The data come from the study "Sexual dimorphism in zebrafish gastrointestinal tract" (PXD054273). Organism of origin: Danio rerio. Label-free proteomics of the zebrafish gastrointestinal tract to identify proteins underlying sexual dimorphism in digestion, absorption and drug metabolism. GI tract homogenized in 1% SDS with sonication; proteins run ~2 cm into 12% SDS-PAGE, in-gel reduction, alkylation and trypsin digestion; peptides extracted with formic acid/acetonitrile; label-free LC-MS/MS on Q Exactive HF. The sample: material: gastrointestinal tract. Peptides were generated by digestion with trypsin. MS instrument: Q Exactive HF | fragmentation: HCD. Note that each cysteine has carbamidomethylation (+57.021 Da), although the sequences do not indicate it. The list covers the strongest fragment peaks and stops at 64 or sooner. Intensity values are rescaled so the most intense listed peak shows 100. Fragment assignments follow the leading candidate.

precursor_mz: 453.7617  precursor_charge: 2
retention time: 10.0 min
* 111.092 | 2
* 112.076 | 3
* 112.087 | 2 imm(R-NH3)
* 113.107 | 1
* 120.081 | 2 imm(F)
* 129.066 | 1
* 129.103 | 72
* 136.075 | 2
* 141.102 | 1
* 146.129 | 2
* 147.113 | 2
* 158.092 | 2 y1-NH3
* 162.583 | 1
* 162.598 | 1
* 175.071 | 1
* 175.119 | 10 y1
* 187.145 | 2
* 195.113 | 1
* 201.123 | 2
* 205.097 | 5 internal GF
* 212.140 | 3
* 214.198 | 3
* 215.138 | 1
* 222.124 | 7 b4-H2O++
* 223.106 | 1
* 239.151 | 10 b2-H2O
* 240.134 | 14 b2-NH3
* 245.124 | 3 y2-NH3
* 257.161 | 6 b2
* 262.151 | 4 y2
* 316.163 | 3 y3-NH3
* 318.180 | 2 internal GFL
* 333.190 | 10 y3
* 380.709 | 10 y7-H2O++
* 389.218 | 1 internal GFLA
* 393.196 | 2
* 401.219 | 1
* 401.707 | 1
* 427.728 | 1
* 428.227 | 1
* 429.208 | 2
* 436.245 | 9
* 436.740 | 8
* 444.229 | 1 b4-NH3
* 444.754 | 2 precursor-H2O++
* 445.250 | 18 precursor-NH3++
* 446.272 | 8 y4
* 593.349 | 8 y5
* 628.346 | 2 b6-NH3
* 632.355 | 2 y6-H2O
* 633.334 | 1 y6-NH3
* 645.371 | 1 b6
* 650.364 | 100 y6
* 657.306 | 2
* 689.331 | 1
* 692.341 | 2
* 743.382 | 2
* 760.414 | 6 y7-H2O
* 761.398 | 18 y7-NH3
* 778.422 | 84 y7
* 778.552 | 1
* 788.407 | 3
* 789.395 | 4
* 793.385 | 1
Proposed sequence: KQGFLASR (0.99)
Molecular formula: C40H67N13O11; Precursor error: +0.6 ppm; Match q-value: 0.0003; Observed mass: 905.509 Da; Cleavage: one end was not made by the enzyme; Order not fixed by the main ion series: none